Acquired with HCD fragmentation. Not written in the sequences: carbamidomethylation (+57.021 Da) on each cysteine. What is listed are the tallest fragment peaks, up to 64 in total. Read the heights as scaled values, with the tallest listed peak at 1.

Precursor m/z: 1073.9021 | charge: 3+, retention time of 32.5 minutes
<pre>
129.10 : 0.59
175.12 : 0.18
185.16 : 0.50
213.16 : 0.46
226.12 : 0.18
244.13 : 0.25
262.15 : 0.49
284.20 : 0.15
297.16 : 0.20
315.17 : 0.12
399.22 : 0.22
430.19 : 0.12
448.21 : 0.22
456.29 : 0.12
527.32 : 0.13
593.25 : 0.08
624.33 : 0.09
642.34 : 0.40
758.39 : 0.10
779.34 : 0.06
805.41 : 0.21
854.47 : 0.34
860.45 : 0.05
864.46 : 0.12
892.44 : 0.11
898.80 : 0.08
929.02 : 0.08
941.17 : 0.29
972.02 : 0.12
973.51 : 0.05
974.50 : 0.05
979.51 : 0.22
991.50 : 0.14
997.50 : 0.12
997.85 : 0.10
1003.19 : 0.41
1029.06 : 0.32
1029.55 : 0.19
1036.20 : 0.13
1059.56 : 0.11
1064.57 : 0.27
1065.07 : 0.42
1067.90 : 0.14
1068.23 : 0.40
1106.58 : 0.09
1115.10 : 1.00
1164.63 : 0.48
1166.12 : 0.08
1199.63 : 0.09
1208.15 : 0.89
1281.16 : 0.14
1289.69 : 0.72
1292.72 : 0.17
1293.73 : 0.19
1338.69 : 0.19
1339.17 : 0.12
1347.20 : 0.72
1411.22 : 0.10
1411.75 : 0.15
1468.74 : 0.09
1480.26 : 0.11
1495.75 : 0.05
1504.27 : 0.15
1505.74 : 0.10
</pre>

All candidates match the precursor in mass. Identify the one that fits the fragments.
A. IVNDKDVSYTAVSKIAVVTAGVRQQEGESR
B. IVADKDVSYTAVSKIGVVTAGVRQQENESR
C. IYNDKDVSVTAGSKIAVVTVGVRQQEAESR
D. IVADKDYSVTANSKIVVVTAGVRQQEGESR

Choice D, IVADKDYSVTANSKIVVVTAGVRQQEGESR.

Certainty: 99%
Peaks accounted for:
mz,ion
1115.10,y21++
1208.15,y23++
1347.20,y25++
1289.69,y24++
185.16,a2
262.15,y2
1164.63,y22++
213.16,b2
1065.07,y20++ 13C
1003.19,y28+++
642.34,b6
1068.23,precursor-NH3+++
1029.06,y19++
1064.57,y20++
244.13,DK internal
448.21,y4
399.22,b4
979.51,y27+++
805.41,b7
1338.69,y25-NH3++
1029.55,b20-NH3++
175.12,y1
284.20,b3
1504.27,y28++
1067.90,precursor-H2O+++
991.50,b9
1281.16,y24-NH3++
527.32,b5
1036.20,y29+++
430.19,ADKD internal
972.02,y18++
864.46,y16++
315.17,ADK internal
892.44,b8
1411.22,y26++
758.39,y14++
624.33,b6-H2O
1468.74,y27++
1106.58,y21-NH3++
1199.63,y23-NH3++
1495.75,y28-NH3++
974.50,b9-NH3
973.51,b9-H2O